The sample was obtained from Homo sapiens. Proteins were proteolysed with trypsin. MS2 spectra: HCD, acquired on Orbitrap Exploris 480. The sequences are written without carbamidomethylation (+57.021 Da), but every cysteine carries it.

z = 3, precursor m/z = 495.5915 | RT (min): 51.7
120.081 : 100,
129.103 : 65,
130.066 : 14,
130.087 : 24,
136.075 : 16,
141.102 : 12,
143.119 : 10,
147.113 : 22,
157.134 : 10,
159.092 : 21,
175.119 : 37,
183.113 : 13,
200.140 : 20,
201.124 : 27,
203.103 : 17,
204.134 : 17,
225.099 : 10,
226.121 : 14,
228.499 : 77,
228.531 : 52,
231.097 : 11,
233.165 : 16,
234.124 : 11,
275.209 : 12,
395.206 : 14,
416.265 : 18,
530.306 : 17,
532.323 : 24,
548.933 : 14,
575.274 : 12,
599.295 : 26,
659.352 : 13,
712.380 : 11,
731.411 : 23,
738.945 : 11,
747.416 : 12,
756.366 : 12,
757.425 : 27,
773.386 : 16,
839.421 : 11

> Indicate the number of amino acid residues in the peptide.
13 amino acid residues.

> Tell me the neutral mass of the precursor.
Neutral mass = 3 × (m/z − 1.00728) = 1483.753 Da.

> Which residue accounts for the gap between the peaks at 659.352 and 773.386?
gap=114.034; residue=asparagine (N); residue mass=114.043

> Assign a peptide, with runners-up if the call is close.
SHGLFGLNENQLR
Certainty: 99%
Runners-up: none

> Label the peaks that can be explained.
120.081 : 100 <imm. F>,
129.103 : 65 <?>,
130.066 : 14 <?>,
130.087 : 24 <?>,
136.075 : 16 <?>,
141.102 : 12 <?>,
143.119 : 10 <?>,
147.113 : 22 <?>,
157.134 : 10 <?>,
159.092 : 21 <?>,
175.119 : 37 <y1>,
183.113 : 13 <?>,
200.140 : 20 <?>,
201.124 : 27 <?>,
203.103 : 17 <?>,
204.134 : 17 <?>,
225.099 : 10 <b2>,
226.121 : 14 <?>,
228.499 : 77 <?>,
228.531 : 52 <?>,
231.097 : 11 <?>,
233.165 : 16 <?>,
234.124 : 11 <?>,
275.209 : 12 <?>,
395.206 : 14 <b4>,
416.265 : 18 <y3>,
530.306 : 17 <y4>,
532.323 : 24 <?>,
548.933 : 14 <?>,
575.274 : 12 <?>,
599.295 : 26 <b6>,
659.352 : 13 <y5>,
712.380 : 11 <b7>,
731.411 : 23 <?>,
738.945 : 11 <?>,
747.416 : 12 <?>,
756.366 : 12 <y6-17>,
757.425 : 27 <?>,
773.386 : 16 <y6>,
839.421 : 11 <?>